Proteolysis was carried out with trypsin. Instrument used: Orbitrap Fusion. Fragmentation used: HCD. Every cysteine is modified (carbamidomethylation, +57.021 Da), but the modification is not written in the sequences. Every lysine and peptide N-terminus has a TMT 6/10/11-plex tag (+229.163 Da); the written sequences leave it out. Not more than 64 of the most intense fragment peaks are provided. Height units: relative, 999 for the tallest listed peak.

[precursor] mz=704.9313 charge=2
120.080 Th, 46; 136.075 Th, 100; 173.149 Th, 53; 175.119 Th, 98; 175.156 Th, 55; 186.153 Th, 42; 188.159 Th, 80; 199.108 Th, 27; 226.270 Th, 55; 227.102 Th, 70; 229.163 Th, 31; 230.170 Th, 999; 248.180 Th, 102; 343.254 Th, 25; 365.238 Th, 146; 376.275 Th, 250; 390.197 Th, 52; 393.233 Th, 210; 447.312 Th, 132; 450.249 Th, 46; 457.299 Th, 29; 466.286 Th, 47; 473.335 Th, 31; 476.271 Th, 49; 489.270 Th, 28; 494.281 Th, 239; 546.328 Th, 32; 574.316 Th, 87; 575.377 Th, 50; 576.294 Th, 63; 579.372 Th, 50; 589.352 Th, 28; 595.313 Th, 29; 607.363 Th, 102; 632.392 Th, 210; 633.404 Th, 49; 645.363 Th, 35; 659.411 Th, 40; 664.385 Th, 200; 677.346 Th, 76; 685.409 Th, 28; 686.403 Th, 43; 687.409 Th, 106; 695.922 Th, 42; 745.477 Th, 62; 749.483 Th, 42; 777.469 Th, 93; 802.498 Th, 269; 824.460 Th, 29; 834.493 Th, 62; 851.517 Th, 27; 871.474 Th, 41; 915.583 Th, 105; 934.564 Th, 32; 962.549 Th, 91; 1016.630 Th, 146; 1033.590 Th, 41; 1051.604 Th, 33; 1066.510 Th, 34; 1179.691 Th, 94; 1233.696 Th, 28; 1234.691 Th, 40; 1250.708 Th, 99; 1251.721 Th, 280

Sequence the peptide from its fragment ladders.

The uncharged mass of the precursor at m/z 704.9313 (2+) is 1407.848 Da.

y ions: C-terminus first, starting mass water plus a proton (19.018):
y1 376.275: +357.257 = K(+229.16)
y2 447.312: +71.037 = A
y4 632.392: +185.080 = maybe A + N, or G + Q; order not shown
y5 745.477: +113.085 = L/I
y6 802.498: +57.021 = G
y7 915.583: +113.085 = L/I
y8 1016.630: +101.047 = T
Difference between MH+ and the last y ion: 392.23 = Y with the terminal +229.16

b ladder (N-terminus first), start = proton (1.007):
b1 393.233: +392.226 = Y with the terminal +229.16
b2 494.281: +101.048 = T
b3 607.363: +113.082 = L/I
b4 664.385: +57.022 = G
b5 777.469: +113.084 = L/I
b6 834.493: +57.024 = G
b7 962.549: +128.056 = Q
b8 1033.590: +71.041 = A
Taking water and the last b ion from MH+ leaves 357.25 = K(+229.16)

The spectrum is assigned to YTIGLGQAK, calculated mass 1407.849 Da. Telling L from I takes more than these masses.

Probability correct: 0.99
Labelled peaks: 376.275 is y1, 447.312 is y2, 632.392 is y4, 745.477 is y5, 802.498 is y6, 915.583 is y7, 1016.630 is y8, 393.233 is b1, 494.281 is b2, 607.363 is b3, 664.385 is b4, 777.469 is b5, 834.493 is b6, 962.549 is b7, 1033.590 is b8, 476.271 is b2-H2O, 589.352 is b3-H2O, 365.238 is a1, 466.286 is a2, 579.372 is a3, 695.922 is precursor-H2O(2+), 136.075 is imm Y, 230.170 is tag ion